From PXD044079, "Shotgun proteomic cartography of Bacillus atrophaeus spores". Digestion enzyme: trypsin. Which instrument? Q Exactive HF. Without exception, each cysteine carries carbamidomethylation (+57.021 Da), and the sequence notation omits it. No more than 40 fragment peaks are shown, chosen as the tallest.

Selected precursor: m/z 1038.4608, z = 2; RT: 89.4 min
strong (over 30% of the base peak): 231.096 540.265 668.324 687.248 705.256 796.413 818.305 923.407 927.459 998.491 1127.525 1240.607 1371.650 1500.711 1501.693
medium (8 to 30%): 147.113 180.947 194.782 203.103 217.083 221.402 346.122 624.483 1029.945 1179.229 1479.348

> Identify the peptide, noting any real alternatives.
TESEEEMLEAMKQTYEK - 0.99

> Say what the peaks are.
y1 = 147.113; a2 = 203.103; int(ES) = 217.083; b2 = 231.096; int(ESE) = 346.122; y4 = 540.265; y5 = 668.324; b6-H2O = 687.248; b6 = 705.256; y6 = 796.413; y15 2+ = 923.407; y7 = 927.459; y8 = 998.491; precursor-NH3 2+ = 1029.945; y9 = 1127.525; y10 = 1240.607; y11 = 1371.650; y12 = 1500.711

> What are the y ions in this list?
y1, y4, y5, y6, y7, y8, y9, y10, y11, y12 and y15.